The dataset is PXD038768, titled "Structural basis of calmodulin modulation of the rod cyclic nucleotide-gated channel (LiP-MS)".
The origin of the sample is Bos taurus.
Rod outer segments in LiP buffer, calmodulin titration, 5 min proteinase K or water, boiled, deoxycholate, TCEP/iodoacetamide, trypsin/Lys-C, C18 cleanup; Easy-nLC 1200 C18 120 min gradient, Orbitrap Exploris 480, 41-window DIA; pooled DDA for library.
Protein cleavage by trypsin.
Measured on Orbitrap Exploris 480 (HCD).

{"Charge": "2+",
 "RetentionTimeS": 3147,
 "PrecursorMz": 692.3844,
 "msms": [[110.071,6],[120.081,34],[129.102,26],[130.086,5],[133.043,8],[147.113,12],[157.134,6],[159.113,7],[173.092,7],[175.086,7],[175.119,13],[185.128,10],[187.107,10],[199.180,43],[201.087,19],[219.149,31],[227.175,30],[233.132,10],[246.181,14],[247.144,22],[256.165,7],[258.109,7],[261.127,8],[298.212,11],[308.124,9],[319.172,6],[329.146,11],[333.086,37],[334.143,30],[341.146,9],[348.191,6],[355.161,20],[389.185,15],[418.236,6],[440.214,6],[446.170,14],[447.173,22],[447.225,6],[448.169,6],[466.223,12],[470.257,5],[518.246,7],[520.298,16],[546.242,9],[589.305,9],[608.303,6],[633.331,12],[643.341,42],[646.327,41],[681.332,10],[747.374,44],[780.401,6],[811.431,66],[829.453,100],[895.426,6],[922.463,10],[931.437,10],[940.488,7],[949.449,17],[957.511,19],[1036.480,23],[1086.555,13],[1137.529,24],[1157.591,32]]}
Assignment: LIAEQPVSQVGSR
Certainty: almost certain, 99%
Mods: none | Calculated monoisotopic mass: 1382.7518 Da | Matched intensity: 30% | Bonds covered: 8 of 12 | Taxon: Bos taurus | Measured neutral mass: 1382.754 Da
Peaks accounted for:
- 829.453: y8
- 199.180: a2
- 1157.591: y11
- 227.175: b2
- 355.161: int EQP
- 957.511: y9
- 175.119: y1
- 1086.555: y10
- 633.331: y6
- 298.212: b3
- 329.146: int AEQ
- 940.488: y9-17
- 319.172: y3
- 418.236: y4
- 470.257: y9-18^2